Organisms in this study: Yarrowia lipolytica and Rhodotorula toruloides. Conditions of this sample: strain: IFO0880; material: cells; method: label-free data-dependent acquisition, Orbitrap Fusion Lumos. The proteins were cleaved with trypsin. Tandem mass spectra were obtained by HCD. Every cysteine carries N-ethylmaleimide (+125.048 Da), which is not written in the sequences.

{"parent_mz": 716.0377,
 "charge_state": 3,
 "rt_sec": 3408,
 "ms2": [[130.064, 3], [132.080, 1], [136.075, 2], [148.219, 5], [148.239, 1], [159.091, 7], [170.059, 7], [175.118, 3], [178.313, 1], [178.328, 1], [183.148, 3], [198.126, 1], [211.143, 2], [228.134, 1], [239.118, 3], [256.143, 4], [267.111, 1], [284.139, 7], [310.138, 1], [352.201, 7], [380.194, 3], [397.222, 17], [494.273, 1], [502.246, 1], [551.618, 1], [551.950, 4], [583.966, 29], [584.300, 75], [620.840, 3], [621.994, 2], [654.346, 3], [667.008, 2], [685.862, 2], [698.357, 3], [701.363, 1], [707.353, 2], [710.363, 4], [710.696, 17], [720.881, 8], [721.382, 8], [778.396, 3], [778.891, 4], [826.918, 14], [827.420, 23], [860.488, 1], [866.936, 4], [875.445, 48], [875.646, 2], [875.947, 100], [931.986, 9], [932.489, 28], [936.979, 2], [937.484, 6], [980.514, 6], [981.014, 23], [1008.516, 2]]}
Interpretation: WPLPPDAEASQSPSAARPLR (confidence 0.90)
Modified residues: none
Chemical formula: C95H148N28O29
Monoisotopic mass: 2145.0967 Da
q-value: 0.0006
Observed mass: 2145.091 Da
Matched peaks:
ion	m/z
immonium W	159.09
y1	175.12
a2	256.14
b2	284.14
internal PPD	310.14
b3	397.22
b4	494.27
y17+++	583.97
y12++	620.84
prec-NH3+++	710.36
y14++	720.88
y14++ iso1	721.38
y15++	778.40
y15++ iso1	778.89
y16++	826.92
y16++ iso1	827.42
y17-NH3++	866.94
y17++	875.45
y18++	931.99
y19++	980.51